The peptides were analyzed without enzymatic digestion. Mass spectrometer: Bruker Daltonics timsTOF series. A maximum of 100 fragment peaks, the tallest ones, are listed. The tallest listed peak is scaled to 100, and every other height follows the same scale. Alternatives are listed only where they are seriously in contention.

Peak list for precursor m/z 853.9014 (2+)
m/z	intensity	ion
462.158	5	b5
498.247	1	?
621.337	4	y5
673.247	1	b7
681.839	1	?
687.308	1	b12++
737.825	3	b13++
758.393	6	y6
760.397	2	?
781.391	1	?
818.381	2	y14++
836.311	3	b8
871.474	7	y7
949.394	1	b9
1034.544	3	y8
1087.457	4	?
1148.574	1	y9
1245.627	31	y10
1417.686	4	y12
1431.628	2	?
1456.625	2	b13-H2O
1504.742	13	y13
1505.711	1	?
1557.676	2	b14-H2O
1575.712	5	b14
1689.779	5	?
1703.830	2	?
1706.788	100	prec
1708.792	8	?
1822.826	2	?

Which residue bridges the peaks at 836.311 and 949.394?
The peaks are 113.083 apart, matching leucine or isoleucine (L/I) with residue mass 113.084.

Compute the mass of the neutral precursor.
1705.788 Da. Working: subtract the proton mass 1.00728 from the m/z, then multiply by 2.

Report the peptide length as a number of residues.
Its length is 15 residues.

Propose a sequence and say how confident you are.
AMSGDPNYLHRMTTL, almost certain

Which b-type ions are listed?
b5, b7, b8, b9, b12, b13 and b14.

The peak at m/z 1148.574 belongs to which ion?
The peak at m/z 1148.574 comes from y9, that is, the last 9 residues (NYLHRMTTL), charge 1+.